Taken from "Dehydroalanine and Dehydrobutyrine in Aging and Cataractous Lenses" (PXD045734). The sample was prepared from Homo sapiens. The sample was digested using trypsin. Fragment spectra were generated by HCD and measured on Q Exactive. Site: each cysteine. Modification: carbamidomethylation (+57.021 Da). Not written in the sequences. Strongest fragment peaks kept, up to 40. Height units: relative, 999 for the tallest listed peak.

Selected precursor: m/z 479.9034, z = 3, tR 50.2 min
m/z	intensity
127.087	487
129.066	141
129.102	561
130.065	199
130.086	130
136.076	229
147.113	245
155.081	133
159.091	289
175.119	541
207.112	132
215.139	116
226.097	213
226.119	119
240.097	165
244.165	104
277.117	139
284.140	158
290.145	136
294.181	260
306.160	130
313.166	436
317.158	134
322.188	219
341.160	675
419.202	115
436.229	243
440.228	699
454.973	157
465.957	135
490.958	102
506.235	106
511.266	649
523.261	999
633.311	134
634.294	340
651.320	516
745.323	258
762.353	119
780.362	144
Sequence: GPWVAFEQSNFR
Certainty: 0.99
Elemental formula: C67H92N18O18
Calculated mass: 1436.6837 Da
Error: +3.2 ppm
Share of listed intensity explained: 67%
Bond coverage: 10 of 11
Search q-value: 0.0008
Source protein: Beta-crystallin B1 (CRYBB1, P53674)
Termini: one end was not made by the enzyme
Order taken from the database: G1-P2
Peak annotations:
| m/z | ion |
|---|---|
| 127.087 | a2 |
| 155.081 | b2 |
| 159.091 | imm(W) |
| 175.119 | y1 |
| 277.117 | internal-FE |
| 284.140 | internal-PW |
| 313.166 | a3 |
| 317.158 | y5-H2O++ |
| 322.188 | y2 |
| 341.160 | b3 |
| 419.202 | y3-NH3 |
| 436.229 | y3 |
| 440.228 | b4 |
| 506.235 | y4-NH3 |
| 511.266 | b5 |
| 523.261 | y4 |
| 633.311 | y5-H2O |
| 634.294 | y5-NH3 |
| 651.320 | y5 |
| 762.353 | y6-H2O |
| 780.362 | y6 |